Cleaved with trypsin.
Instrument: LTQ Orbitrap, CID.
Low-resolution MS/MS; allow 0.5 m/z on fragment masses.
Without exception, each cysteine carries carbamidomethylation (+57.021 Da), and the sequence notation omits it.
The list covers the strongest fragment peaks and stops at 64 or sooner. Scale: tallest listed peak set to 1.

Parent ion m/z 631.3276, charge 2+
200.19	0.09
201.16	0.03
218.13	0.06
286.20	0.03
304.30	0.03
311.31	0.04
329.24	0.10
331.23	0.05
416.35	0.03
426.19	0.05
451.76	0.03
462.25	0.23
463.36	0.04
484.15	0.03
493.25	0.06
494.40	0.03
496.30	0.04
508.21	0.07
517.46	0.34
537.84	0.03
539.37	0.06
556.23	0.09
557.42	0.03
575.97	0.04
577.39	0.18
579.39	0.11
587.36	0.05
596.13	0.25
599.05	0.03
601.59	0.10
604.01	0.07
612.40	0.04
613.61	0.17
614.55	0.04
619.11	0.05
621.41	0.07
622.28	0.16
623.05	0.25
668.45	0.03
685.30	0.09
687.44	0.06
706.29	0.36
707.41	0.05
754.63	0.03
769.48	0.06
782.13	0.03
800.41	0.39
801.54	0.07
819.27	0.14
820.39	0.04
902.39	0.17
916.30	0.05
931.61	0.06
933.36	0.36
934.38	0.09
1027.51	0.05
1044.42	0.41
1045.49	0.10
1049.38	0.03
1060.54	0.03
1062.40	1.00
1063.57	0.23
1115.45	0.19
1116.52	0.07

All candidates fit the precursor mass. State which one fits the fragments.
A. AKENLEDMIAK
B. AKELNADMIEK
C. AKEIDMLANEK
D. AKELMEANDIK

Candidate A.

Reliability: high, 99%
Fragment assignments: b2 200.19 | y2 218.13 | b3 329.24 | y3 331.23 | b4-NH3 426.19 | y4 462.25 | y4 isotope 463.36 | b5-NH3 539.37 | b5 556.23 | b5 isotope 557.42 | y5 577.39 | y10 2+ 596.13 | precursor-H2O 2+ 622.28 | b6 685.30 | y6 706.29 | y6 isotope 707.41 | b7 800.41 | b7 isotope 801.54 | y7 819.27 | y7 isotope 820.39 | y8-NH3 916.30 | y8 933.36 | y8 isotope 934.38 | b9-NH3 1027.51 | b9 1044.42 | b9 isotope 1045.49 | y9 1062.40 | y9 isotope 1063.57 | b10 1115.45 | b10 isotope 1116.52